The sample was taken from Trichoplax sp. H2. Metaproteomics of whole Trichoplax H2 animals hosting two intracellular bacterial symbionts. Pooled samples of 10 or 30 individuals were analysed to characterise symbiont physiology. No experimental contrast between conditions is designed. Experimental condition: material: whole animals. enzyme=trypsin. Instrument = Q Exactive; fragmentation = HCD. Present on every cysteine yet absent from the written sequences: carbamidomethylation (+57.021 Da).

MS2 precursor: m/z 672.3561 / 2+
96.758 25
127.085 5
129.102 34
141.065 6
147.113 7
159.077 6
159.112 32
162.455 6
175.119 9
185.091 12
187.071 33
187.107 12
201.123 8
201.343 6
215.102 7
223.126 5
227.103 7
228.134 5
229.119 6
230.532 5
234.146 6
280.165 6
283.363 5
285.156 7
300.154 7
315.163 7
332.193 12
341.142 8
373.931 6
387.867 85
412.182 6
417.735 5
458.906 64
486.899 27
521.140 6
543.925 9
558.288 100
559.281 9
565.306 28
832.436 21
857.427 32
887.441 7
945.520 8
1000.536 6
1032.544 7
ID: VDPSLIEDIQSK
Certainty: high
Other candidates: -
PTMs: none | Chemical formula: C58H98N14O22 | Theoretical neutral mass: 1342.6980 Da | Share of listed intensity explained: 18% | Cleavages seen: 6 of 11 | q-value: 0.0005 | Source protein: Calponin-homology (CH) domain-containing protein (TRIADDRAFT_61380, B3SAU1) | Observed mass: 1342.698 Da | Order not shown by the fragments: V1-D2, I6-Q10
Matched peaks:
147.113: y1
234.146: y2
832.436: y7
945.520: y8
1032.544: y9
565.306: y10(2+)
215.102: b2
129.102: y1-H2O
187.107: a2